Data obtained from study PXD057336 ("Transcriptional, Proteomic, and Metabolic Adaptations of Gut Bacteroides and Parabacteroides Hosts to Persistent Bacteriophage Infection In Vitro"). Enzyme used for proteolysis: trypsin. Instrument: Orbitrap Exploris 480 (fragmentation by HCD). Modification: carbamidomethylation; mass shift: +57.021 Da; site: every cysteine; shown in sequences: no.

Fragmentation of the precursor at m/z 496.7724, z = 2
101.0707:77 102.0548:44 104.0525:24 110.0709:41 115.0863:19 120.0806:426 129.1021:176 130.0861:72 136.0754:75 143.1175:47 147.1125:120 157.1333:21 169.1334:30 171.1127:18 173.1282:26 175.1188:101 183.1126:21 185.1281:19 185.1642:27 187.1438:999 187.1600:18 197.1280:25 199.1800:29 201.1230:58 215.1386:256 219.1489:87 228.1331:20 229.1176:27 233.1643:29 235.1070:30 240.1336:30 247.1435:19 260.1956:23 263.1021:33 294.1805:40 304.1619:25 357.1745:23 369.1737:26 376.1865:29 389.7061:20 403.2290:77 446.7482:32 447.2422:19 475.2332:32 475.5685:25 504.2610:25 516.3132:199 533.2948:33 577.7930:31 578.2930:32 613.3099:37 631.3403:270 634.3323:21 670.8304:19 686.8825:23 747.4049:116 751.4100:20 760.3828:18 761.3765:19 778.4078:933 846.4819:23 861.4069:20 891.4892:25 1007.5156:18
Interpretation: TLFDIVER [strong] or TIFDIVER [very weak]
Theoretical neutral mass: 991.5338 Da; Mass error: -3.6 ppm; Bond coverage: 7 of 7; Neutral mass: 991.530 Da; Order not fixed by the main ion series: none
Identified fragments (first sequence):
101.0707 77 ?
102.0548 44 immonium E
104.0525 24 ?
110.0709 41 ?
115.0863 19 ?
120.0806 426 immonium F
129.1021 176 ?
130.0861 72 ?
136.0754 75 ?
143.1175 47 ?
147.1125 120 ?
157.1333 21 ?
169.1334 30 ?
171.1127 18 ?
173.1282 26 ?
175.1188 101 y1
183.1126 21 ?
185.1281 19 ?
185.1642 27 ?
187.1438 999 a2
187.1600 18 ?
197.1280 25 b2-H2O
199.1800 29 ?
201.1230 58 internal-DI-CO
215.1386 256 b2
219.1489 87 ?
228.1331 20 ?
229.1176 27 internal-DI
233.1643 29 ?
235.1070 30 internal-FD-CO
240.1336 30 ?
247.1435 19 ?
260.1956 23 ?
263.1021 33 internal-FD
294.1805 40 ?
304.1619 25 y2
357.1745 23 ?
369.1737 26 ?
376.1865 29 internal-LFD
389.7061 20 y6^2+
403.2290 77 y3
446.7482 32 ?
447.2422 19 ?
475.2332 32 ?
475.5685 25 ?
504.2610 25 ?
516.3132 199 y4
533.2948 33 ?
577.7930 31 ?
578.2930 32 ?
613.3099 37 ?
631.3403 270 y5
634.3323 21 ?
670.8304 19 ?
686.8825 23 ?
747.4049 116 ?
751.4100 20 ?
760.3828 18 ?
761.3765 19 y6-NH3
778.4078 933 y6
846.4819 23 ?
861.4069 20 ?
891.4892 25 y7
1007.5156 18 ?